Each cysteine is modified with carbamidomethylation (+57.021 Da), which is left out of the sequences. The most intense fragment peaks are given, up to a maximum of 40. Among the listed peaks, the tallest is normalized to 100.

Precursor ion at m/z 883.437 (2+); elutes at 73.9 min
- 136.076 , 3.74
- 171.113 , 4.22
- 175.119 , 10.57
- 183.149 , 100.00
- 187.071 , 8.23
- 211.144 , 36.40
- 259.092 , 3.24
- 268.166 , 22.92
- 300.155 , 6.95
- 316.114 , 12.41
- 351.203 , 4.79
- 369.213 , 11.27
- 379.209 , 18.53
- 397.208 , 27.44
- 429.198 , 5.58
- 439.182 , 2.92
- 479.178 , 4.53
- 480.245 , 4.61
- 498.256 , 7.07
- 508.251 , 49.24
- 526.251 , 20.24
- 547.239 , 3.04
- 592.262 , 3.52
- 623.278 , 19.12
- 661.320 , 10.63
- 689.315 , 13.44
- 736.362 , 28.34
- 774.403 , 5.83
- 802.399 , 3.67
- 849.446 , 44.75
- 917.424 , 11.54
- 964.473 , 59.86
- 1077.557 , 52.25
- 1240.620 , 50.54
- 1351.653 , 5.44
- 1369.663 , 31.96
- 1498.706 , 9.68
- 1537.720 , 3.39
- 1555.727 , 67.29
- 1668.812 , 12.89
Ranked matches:
1) PLGEEYLDILDEGFR (very high)
Theoretical neutral mass: 1764.8570 Da | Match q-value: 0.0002 | Protein's organism: Dehalobacter restrictus
Explained peaks:
m/z 136.08: imm. Y
m/z 171.11: int. LG
m/z 175.12: y1
m/z 183.15: a2
m/z 187.07: int. GE
m/z 211.14: b2
m/z 259.09: int. EE
m/z 268.17: b3
m/z 300.16: int. LGE
m/z 316.11: int. GEE
m/z 369.21: a4
m/z 379.21: y3
m/z 397.21: b4
m/z 429.20: int. LGEE
m/z 479.18: int. GEEY
m/z 498.26: a5
m/z 508.25: y4
m/z 526.25: b5
m/z 623.28: y5
m/z 661.32: a6
m/z 689.32: b6
m/z 736.36: y6
m/z 774.40: a7
m/z 802.40: b7
m/z 849.45: y7
m/z 917.42: b8
m/z 964.47: y8
m/z 1077.56: y9
m/z 1240.62: y10
m/z 1351.65: y11-H2O
m/z 1369.66: y11
m/z 1498.71: y12
m/z 1537.72: y13-H2O
m/z 1555.73: y13
m/z 1668.81: y14

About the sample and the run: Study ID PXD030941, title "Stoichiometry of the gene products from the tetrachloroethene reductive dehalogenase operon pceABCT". The material is from Dehalobacter restrictus. Peptides were generated by digestion with trypsin. MS instrument: Orbitrap Exploris 480 | fragmentation: HCD.